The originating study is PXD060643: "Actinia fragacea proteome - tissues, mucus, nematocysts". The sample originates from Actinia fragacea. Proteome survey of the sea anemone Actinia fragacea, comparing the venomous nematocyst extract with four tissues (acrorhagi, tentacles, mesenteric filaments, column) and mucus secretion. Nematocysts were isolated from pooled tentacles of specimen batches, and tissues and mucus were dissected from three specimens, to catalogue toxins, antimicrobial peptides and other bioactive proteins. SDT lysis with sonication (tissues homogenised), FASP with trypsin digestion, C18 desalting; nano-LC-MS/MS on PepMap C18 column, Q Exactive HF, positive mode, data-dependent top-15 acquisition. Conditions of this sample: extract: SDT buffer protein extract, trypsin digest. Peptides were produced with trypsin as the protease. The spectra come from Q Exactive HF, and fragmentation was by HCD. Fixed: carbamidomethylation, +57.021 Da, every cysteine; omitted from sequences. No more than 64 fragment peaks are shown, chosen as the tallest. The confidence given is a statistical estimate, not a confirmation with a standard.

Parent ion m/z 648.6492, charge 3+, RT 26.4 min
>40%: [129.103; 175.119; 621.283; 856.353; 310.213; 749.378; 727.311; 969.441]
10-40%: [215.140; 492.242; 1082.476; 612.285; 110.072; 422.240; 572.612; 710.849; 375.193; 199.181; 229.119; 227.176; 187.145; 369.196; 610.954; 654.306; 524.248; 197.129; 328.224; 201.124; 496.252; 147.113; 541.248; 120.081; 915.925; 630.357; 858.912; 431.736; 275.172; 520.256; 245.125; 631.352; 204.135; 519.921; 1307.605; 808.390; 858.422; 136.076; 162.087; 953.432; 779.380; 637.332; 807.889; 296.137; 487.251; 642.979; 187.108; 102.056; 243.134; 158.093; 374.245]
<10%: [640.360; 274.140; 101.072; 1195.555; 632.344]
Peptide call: IDTGHINSDEIKETTDR
Estimated probability: 99%
Modifications: none
Calculated mass: 1942.9232 Da
Precursor error: +1.3 ppm
Share of listed intensity explained: 49%
Backbone bonds with an ion: 12 of 16
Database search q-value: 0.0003
Measured neutral mass: 1942.926 Da
Residues the ladder does not order: N7-D9, T14-D16
Peaks accounted for:
102.056 imm(E)
110.072 imm(H)
158.093 y_1-NH3
175.119 y_1
201.124 a_2
215.140 internal EI-CO
229.119 b_2
243.134 internal EI
296.137 internal TGH
375.193 y_6++
431.736 y_7++
487.251 y_8-H2O++
492.242 y_4
496.252 y_8++
524.248 b_5
572.612 y_15+++
610.954 y_16+++
621.283 y_5
637.332 b_6
642.979 precursor-NH3+++
654.306 y_11++
710.849 y_12++
749.378 y_6
779.380 y_13++
807.889 y_14++
808.390 y_14++ 13C
858.422 y_15++
915.925 y_16++
953.432 b_9
1082.476 b_10
1195.555 b_11
1307.605 y_11